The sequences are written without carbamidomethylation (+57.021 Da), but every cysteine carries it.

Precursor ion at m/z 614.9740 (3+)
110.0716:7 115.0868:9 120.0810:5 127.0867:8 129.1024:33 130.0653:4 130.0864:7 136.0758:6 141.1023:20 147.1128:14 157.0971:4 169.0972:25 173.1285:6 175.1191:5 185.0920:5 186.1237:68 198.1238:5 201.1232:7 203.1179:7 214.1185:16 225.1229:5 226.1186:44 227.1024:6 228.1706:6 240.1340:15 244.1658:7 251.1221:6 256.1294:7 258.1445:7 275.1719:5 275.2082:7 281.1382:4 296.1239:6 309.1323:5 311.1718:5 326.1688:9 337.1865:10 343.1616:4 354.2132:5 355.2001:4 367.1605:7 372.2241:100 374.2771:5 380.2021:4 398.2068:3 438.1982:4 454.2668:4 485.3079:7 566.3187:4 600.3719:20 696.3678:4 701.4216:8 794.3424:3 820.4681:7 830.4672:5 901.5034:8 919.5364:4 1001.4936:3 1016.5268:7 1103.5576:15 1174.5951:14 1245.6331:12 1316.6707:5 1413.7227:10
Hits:
1. NVESPAAASDAETPEVKK - confident
Modifications: none | Stretches of unproven order: N1-V2, P14-E15
Ion assignments:
- 129.1024: y1-H2O
- 130.0864: y1-NH3
- 147.1128: y1
- 186.1237: a2
- 214.1185: b2
- 240.1340: int PAA
- 256.1294: int SPA
- 275.2082: y2
- 311.1718: int PAAA
- 326.1688: int PEV
- 343.1616: b3
- 374.2771: y3
- 398.2068: int PAAAS
- 454.2668: int PEVK
- 485.3079: y4-H2O
- 600.3719: y5
- 701.4216: y6
- 830.4672: y7
- 901.5034: y8
- 1016.5268: y9
- 1103.5576: y10
- 1174.5951: y11
- 1245.6331: y12
- 1316.6707: y13
- 1413.7227: y14

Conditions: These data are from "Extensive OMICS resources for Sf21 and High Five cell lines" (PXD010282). Species in the dataset: Spodoptera frugiperda and Trichoplusia ni. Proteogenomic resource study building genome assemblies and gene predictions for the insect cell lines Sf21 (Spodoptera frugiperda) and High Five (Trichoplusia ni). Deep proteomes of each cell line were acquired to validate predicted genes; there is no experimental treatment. Sample conditions: strain: Sf21; material: cells; extract: tryptic peptides, high pH reversed-phase prefractionated; method: MaxQuant Andromeda peak list, HCD FTMS. enzyme=trypsin. Fragment peaks have been charge-reduced to 1+ wherever their charge could be determined.